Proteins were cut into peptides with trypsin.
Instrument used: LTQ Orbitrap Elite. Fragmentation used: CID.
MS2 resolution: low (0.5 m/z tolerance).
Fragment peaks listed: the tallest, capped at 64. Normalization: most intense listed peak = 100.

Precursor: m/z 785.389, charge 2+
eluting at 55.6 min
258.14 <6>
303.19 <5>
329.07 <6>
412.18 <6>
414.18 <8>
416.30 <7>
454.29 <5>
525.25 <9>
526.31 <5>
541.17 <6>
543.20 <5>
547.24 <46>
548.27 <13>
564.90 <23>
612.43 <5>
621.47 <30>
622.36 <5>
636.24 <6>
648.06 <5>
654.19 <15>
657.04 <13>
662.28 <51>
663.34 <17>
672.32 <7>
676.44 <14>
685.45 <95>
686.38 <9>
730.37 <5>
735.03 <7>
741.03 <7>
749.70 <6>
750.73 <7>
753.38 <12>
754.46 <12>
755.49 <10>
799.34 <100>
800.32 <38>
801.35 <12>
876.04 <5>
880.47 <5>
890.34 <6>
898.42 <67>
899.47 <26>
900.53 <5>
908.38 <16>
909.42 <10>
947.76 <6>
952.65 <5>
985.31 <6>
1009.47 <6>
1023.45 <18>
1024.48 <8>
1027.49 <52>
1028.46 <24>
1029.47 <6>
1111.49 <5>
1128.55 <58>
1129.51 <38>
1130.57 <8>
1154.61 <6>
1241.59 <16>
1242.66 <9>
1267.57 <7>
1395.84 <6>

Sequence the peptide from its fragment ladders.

The precursor at m/z 785.389 with charge 2+ has a neutral mass of 1568.763 Da.

In the y series, reading runs from the C-terminus and begins at water plus a proton (19.018):
y2 303.19: +284.17 = tentatively F + H, or H + M(+15.99), or K/Q + R, order unknown
y3 416.30: +113.11 = L/I
y4 547.24: +130.94 = M
y5 662.28: +115.04 = D
y6 799.34: +137.06 = H
y7 898.42: +99.08 = V
y8 1027.49: +129.07 = E
y9 1128.55: +101.06 = T
y10 1241.59: +113.04 = L/I
Taking the last y ion from MH+ leaves 328.18 = a stretch of undetermined residues

b series, N-terminal end first, starting from the mass of a proton (1.007):
b(n) 258.14: +257.13 = tentatively A + W, or C(+57.02) + P, or E + K/Q, or R + T, order unknown
b(n) 329.07: +70.93 = A
b(n) 543.20: +214.13 = tentatively D + V, or L/I + T, order unknown
b(n) 672.32: +129.12 = E
b(n) 908.38: +236.06 = tentatively H + V, order unknown
b(n) 1023.45: +115.07 = D
b(n) 1154.61: +131.16 = M
b(n) 1267.57: +112.96 = L/I
Last b -> MH+ - H2O (whole peptide): 284.19 = tentatively F + H, or H + M(+15.99), or K/Q + R, order unknown

So far the sequence reads [257.13]ALTEVHDML[284.17], with masses in place of the unread parts. Mass does not tell L from I, so L stands for either.

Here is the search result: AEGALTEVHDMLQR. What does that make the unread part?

AEG weighs 257.101, for the gap of 257.13.
QR weighs 284.160, for the gap of 284.17.
The peptide's calculated mass is 1568.762 Da.

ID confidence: 99%
Ions assigned: 303.19 y2+ | 416.30 y3+ | 547.24 y4+ | 662.28 y5+ | 799.34 y6+ | 898.42 y7+ | 1027.49 y8+ | 1128.55 y9+ | 564.90 y9++ | 1241.59 y10+ | 621.47 y10++ | 657.04 y11++ | 685.45 y12++ | 258.14 b3+ | 329.07 b4+ | 543.20 b6+ | 672.32 b7+ | 908.38 b9+ | 1023.45 b10+ | 1154.61 b11+ | 1267.57 b12+ | 1009.47 y8-H2O+ | 1111.49 y9-NH3+ | 676.44 y12-H2O++ | 525.25 b6-H2O+ | 654.19 b7-H2O+ | 753.38 b8-H2O+ | 890.34 b9-H2O+ | 414.18 a5+ | 548.27 y4+ 13C | 663.34 y5+ 13C | 800.32 y6+ 13C | 899.47 y7+ 13C | 909.42 b9+ 13C | 1024.48 b10+ 13C | 1028.46 y8+ 13C | 1129.51 y9+ 13C | 1242.66 y10+ 13C